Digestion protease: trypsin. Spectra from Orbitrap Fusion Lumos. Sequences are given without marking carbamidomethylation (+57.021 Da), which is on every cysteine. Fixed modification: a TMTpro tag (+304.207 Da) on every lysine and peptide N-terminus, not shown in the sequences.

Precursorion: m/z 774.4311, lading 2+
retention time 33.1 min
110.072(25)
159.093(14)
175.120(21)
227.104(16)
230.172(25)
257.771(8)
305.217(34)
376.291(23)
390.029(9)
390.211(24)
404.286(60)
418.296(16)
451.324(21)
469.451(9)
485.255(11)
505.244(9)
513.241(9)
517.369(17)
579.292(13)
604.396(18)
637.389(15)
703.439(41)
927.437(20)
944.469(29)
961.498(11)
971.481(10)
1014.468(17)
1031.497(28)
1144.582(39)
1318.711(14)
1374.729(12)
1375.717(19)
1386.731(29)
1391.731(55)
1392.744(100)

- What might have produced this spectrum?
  {"VISPGPNFQER": "confident"}

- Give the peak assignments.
  y1 = 175.12, y4 = 579.29, y8 = 944.47, y9 = 1031.50, y10 = 1144.58, b1 = 404.29, b2 = 517.37, b3 = 604.40, y8-NH3 = 927.44, y9-NH3 = 1014.47, a1 = 376.29, intact tag = 305.22

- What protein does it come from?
  Palmdelphin (Palmd, Q9JHU2), residues 276 to 286.

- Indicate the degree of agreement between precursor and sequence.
  We calculate m/z 774.4287, so the error is +3.1 ppm.

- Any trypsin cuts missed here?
  No missed cleavages.